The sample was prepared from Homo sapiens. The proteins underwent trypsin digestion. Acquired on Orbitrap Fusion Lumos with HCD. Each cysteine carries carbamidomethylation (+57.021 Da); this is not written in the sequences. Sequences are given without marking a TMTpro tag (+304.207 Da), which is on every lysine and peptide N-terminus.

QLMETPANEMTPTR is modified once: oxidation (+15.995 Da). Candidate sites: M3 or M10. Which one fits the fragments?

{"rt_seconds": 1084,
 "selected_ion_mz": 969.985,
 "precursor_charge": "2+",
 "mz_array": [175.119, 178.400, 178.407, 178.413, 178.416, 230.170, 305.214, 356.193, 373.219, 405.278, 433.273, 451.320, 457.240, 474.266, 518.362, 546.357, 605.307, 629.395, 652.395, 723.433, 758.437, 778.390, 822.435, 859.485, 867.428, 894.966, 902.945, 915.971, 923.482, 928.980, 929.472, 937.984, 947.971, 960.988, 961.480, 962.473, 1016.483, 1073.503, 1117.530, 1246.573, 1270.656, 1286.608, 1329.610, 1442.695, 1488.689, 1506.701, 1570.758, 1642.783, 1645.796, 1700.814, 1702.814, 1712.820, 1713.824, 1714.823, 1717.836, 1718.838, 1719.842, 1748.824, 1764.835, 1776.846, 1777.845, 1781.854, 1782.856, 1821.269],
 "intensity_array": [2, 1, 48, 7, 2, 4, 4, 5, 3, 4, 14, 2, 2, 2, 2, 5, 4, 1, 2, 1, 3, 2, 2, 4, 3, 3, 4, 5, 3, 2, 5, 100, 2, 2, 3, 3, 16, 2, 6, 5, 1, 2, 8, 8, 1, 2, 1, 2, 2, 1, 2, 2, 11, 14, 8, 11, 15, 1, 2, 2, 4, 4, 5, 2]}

The ions y9 at 1016.483, y10 at 1117.530 and y11 at 1246.573 fit M3 and not M10. Assigned site M3: QLM[+15.9949]ETPANEMTPTR.

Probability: 0.99
Assigned peaks:
ion	m/z
y1	175.119
tag ion	305.214
y3-NH3	356.193
y3	373.219
a1	405.278
b1	433.273
y4-NH3	457.240
y4	474.266
a2	518.362
b2	546.357
y5	605.307
b3-CH4SO	629.395
b4-CH4SO	758.437
b4	822.435
b5-CH4SO	859.485
b5	923.482
parent-CH4SO 2+	937.984
y9	1016.483
y10	1117.530
y11	1246.573
b9-CH4SO	1270.656
y12-CH4SO	1329.610
y13-CH4SO	1442.695
y13-H2O	1488.689
y13	1506.701
b12-H2O	1645.796
b13	1764.835